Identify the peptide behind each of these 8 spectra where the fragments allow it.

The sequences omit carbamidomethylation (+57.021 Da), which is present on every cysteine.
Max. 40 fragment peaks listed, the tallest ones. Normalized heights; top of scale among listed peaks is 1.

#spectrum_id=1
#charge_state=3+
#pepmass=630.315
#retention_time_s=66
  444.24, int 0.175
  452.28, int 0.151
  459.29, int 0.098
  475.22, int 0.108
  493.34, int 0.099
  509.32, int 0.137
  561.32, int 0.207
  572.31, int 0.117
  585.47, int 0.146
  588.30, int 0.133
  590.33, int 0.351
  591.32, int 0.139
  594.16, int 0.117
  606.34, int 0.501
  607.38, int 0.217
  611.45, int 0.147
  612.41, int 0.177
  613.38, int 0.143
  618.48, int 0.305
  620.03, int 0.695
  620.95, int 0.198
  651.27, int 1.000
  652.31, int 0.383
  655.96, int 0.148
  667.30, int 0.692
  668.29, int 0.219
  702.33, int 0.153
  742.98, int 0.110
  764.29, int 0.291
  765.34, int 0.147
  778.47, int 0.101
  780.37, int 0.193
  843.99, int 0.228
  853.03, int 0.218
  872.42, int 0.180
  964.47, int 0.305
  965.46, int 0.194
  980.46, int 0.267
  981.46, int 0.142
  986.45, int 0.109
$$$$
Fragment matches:
561.32: y5
452.28: y9²⁺
509.32: y10²⁺
594.16: y12²⁺
651.27: y13²⁺
853.03: y17²⁺
702.33: b7
872.42: b9
986.45: b10
655.96: b14-H2O²⁺
Ranked matches:
  AIMASDLGLNPSSAGTDIR, probability 0.90

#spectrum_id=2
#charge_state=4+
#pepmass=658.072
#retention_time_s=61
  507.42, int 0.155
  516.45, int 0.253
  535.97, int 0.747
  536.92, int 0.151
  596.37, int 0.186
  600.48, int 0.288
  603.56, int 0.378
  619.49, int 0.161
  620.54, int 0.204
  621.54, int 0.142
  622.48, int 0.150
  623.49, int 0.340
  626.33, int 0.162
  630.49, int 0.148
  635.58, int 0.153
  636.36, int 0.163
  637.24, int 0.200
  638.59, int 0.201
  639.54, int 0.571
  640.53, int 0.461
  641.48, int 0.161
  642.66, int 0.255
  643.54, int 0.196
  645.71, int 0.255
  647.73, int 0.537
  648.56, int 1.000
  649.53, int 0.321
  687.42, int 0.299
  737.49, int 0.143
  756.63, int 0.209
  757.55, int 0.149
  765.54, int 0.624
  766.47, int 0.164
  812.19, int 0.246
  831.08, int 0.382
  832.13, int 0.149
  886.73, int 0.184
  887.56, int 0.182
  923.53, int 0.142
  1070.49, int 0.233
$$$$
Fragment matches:
619.49: y6
516.45: y9²⁺
623.49: y11²⁺
765.54: y14²⁺
831.08: y15²⁺
923.53: y17²⁺
648.56: y18³⁺
600.48: b5
687.42: b6
636.36: b12²⁺
1070.49: b19²⁺
Ranked matches:
  KPQFVSPGQMGNIVDKFHEGGNDK, probability 0.90

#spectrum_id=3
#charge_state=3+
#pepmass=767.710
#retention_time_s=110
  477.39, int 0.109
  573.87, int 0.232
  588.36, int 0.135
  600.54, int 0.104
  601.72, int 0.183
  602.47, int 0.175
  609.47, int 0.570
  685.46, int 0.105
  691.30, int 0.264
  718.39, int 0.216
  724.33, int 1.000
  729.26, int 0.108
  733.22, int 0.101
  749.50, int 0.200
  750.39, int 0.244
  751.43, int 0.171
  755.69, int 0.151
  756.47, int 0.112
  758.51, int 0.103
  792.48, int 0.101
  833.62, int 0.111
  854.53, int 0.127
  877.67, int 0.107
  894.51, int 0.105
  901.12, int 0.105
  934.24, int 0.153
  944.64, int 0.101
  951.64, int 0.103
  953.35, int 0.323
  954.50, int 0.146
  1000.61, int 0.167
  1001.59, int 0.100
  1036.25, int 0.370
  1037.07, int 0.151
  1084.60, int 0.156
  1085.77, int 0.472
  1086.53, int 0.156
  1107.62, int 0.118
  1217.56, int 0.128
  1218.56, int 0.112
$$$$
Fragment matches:
1084.60: y10
588.36: b6
573.87: b11²⁺
1217.56: b12
609.47: b12²⁺
894.51: b17²⁺
1000.61: b19²⁺
1036.25: b20²⁺
1085.77: b21²⁺
1218.56: b12 isotope
Ranked matches:
  VNVAGM[Oxidation]TPDNMAPLCEAIVAVL, probability 0.45
  VNVAGMTPDNM[Oxidation]APLCEAIVAVL, probability 0.15

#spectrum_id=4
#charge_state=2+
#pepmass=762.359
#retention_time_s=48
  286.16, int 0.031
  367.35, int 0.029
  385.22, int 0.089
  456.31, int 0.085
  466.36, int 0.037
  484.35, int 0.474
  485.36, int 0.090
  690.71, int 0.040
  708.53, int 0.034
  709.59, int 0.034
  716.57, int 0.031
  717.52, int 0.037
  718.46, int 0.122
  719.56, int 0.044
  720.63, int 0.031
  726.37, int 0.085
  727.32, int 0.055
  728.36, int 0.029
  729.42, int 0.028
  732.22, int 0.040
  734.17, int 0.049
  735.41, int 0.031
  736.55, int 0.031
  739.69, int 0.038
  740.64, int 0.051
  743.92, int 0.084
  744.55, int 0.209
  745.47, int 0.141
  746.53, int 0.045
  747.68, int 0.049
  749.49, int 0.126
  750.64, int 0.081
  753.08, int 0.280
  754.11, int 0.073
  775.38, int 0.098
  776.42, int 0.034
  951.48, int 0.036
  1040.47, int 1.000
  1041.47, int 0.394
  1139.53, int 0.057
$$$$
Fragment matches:
775.38: y7
1040.47: y10
1139.53: y11
286.16: b3
385.22: b4
484.35: b5
749.49: b8
367.35: b4-H2O
466.36: b5-H2O
456.31: a5
485.36: b5 isotope
776.42: y7 isotope
1041.47: y10 isotope
Ranked matches:
  EGVVVPPAPDQESEA, probability 0.90

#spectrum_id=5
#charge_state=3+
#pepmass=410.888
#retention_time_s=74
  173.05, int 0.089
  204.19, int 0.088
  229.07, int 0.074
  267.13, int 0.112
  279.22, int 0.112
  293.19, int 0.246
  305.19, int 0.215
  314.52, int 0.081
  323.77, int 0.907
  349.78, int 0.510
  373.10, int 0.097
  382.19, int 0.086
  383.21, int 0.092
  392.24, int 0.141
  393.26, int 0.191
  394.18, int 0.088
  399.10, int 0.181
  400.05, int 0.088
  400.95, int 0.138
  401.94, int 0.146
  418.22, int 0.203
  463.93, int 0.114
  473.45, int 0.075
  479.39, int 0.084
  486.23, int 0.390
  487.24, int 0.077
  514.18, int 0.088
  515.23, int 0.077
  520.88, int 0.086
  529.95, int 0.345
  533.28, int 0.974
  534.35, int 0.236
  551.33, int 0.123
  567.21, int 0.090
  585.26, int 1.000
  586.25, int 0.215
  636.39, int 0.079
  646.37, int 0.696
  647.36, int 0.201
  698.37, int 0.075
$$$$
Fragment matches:
204.19: y2
305.19: y3
418.22: y4
533.28: y5
267.13: y5²⁺
646.37: y6
323.77: y6²⁺
373.10: y7²⁺
473.45: y9²⁺
529.95: y10²⁺
173.05: b2
486.23: b5
585.26: b6
293.19: b6²⁺
698.37: b7
349.78: b7²⁺
463.93: b9²⁺
514.18: b10²⁺
487.24: b5 isotope
534.35: y5 isotope
586.25: b6 isotope
647.36: y6 isotope
Ranked matches:
  GDLEAVLDLTGK, probability 0.99

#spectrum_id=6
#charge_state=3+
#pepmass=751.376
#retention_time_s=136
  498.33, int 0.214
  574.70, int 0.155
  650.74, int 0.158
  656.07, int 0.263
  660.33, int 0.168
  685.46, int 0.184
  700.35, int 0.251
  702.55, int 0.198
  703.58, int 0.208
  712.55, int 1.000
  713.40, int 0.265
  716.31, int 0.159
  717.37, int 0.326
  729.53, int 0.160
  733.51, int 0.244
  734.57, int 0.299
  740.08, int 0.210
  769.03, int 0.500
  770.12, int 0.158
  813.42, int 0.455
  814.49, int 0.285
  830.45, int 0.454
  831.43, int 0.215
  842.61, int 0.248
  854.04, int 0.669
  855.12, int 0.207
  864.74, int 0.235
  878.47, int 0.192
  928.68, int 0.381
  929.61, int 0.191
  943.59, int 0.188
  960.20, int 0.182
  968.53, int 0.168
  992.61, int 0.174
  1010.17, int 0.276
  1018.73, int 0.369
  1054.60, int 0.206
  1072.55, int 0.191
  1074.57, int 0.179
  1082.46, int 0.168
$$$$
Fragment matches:
1082.46: y9
656.07: y11²⁺
712.55: y12²⁺
769.03: y13²⁺
842.61: y14²⁺
498.33: b5
716.31: b7
968.53: y8 or b17²⁺
Ranked matches:
  INGNVAFILEVNCQTDFVAK, probability 0.90

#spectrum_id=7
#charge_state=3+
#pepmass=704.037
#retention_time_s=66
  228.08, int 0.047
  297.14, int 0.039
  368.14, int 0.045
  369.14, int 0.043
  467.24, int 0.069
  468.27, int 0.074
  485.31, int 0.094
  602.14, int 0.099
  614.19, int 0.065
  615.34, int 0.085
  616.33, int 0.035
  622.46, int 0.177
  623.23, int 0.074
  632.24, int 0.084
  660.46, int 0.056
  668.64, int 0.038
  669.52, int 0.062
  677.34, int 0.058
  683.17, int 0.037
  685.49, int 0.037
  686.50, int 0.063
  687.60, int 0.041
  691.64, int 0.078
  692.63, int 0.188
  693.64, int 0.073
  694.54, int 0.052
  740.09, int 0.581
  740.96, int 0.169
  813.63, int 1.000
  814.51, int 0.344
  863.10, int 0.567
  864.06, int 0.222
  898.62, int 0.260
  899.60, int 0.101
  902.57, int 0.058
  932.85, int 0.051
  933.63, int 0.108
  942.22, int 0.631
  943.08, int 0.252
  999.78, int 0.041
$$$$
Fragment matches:
691.64: y14²⁺
740.09: y15²⁺
813.63: y16²⁺
863.10: y17²⁺
898.62: y18²⁺
942.22: y19²⁺
228.08: b2
485.31: b5
632.24: b6
622.46: y19-H2O³⁺
297.14: b3-H2O
368.14: b4-H2O
467.24: b5-H2O
468.27: b5-NH3
615.34: b6-NH3
616.33: b6-NH3 isotope
Ranked matches:
  LNSAVFPSAQGGPLM[Oxidation]HVIAGK, probability 0.90

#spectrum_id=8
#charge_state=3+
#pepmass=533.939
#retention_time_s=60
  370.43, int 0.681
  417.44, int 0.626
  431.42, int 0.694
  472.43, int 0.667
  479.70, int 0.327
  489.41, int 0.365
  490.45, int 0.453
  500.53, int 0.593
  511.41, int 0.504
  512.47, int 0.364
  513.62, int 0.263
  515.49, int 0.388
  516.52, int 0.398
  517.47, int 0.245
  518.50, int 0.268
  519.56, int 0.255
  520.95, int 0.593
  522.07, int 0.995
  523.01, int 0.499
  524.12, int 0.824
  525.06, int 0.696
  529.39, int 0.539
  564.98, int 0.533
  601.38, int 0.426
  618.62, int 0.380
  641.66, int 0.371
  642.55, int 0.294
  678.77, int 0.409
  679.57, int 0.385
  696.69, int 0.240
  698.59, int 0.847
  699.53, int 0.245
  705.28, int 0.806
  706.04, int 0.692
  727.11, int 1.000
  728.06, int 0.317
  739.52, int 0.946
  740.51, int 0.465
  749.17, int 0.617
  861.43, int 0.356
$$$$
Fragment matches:
472.43: y4
529.39: y5
739.52: y7
370.43: y7²⁺
500.53: y9²⁺
618.62: y11²⁺
698.59: y12²⁺
727.11: y13²⁺
601.38: b5
861.43: b7
431.42: b7²⁺
564.98: b10²⁺
740.51: y7 isotope
Ranked matches:
  FGCVHPYPLGPLSR, probability 0.99

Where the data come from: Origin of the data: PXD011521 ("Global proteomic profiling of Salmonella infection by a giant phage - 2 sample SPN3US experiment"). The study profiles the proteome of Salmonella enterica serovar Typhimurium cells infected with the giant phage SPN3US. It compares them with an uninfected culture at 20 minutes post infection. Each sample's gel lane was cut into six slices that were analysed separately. The digestion used trypsin. Mass spectrometer: LTQ Orbitrap Velos. Fragment m/z values are accurate only to about 0.5.